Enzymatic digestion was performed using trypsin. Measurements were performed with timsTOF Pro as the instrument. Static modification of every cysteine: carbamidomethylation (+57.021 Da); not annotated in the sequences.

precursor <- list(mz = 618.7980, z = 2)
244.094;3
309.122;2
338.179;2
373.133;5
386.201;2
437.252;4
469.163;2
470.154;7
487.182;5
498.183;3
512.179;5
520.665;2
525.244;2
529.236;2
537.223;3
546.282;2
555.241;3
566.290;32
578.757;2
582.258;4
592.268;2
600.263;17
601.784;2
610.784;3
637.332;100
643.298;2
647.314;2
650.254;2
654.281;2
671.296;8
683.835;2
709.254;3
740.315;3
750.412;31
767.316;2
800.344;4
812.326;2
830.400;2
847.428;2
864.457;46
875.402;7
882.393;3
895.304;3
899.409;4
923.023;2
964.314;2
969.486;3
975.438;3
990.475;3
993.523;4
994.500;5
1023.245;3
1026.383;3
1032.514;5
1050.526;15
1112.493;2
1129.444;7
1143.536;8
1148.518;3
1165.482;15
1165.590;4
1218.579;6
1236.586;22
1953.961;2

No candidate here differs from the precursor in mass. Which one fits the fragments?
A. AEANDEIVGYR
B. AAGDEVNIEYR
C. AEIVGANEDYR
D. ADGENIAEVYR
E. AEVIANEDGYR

Select D (ADGENIAEVYR). Matches (b and y ions) = 2 for A, 2 for B, 3 for C, 14 for D and 2 for E.

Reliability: confident
What each peak is: 338.179 (y2); 437.252 (y3); 566.290 (y4); 637.332 (y5); 750.412 (y6); 864.457 (y7); 1050.526 (y9); 244.094 (b3); 373.133 (b4); 487.182 (b5); 600.263 (b6); 671.296 (b7); 800.344 (b8); 899.409 (b9); 847.428 (y7-NH3); 1032.514 (y9-H2O); 1148.518 (y10-NH3); 469.163 (b5-H2O); 470.154 (b5-NH3); 582.258 (b6-H2O); 654.281 (b7-NH3); 882.393 (b9-NH3); 1236.586 (p)